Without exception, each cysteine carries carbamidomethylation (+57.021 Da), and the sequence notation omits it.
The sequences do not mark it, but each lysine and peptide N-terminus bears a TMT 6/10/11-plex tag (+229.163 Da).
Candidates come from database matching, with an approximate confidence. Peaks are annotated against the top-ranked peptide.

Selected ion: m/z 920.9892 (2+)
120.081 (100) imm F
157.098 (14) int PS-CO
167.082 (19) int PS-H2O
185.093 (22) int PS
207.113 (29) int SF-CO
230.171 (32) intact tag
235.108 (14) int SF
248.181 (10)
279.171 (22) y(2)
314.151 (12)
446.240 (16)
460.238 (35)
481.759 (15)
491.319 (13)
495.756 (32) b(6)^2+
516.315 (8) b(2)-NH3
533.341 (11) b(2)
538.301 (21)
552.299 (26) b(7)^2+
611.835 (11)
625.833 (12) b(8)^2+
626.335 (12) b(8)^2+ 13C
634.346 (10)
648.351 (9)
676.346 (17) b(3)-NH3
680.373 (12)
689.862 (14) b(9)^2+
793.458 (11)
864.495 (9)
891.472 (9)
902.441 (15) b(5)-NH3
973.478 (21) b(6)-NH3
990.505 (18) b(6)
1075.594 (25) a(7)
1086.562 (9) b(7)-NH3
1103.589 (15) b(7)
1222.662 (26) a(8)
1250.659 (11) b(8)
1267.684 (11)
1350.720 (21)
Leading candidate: FRCPEALFQPSFL
Match probability: 50%
Could also be: FRCPEAIFQPSFL, 50%
These differ only by I and L, which have the same mass.
Neutral mass: 1839.964 Da

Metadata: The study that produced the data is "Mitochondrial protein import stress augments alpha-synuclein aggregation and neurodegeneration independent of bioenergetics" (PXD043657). The sample derives from Mus musculus. Sample details: material: spinal cord, Triton X-100 insoluble fraction; extract: 0.5% Triton X-100 insoluble fraction. The protein sample was treated with trypsin for digestion. Acquisition instrument: Orbitrap Fusion Lumos.